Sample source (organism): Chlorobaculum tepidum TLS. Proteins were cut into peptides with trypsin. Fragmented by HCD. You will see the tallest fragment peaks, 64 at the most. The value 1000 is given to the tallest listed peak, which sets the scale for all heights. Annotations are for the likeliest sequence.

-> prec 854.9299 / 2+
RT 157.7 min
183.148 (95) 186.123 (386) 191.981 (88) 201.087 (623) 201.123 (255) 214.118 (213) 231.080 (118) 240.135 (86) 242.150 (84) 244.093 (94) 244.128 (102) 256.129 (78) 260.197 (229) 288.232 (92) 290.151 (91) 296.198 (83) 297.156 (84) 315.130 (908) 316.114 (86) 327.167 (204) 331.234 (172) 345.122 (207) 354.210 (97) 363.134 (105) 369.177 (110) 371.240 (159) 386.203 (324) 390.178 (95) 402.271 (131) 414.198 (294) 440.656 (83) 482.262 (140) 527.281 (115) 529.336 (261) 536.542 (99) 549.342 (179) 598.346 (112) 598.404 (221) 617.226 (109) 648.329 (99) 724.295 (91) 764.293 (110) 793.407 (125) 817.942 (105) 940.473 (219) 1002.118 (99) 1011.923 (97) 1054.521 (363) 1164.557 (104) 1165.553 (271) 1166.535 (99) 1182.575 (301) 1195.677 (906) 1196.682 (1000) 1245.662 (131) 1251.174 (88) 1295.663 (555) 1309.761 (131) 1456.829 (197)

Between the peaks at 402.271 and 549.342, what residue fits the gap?
Observed 147.071, residue mass 147.068, matched to phenylalanine (F).

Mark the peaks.
260.197 [y2 +LK]; 331.234 [y3 +A]; 402.271 [y4 +A]; 549.342 [y5 +F]; 793.407 [y7 +DE]; 940.473 [y8 +F]; 1054.521 [y9 +N]; 1182.575 [y10 +Q]; 1295.663 [y11 +L]; 648.329 [y11^2]; 201.087 [b2 +AE]; 315.130 [b3 +N]; 414.198 [b4 +V]; 527.281 [b5 +L]; 1164.557 [y10-H2O]; 1165.553 [y10-NH3]; 386.203 [a4]; 290.151 [int FAA]; 390.178 [int QNF]

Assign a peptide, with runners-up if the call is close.
AENVLQNFDEFAALK
Conf.: 99%
Other candidates: n/a
Likely also present: GGM(ox)TVSLSGVEAFLPGSQIDVKPVR (3+), giving 363.134 [b4]; 371.240 [y3]; 598.404 [y5]; 1195.677 [y11]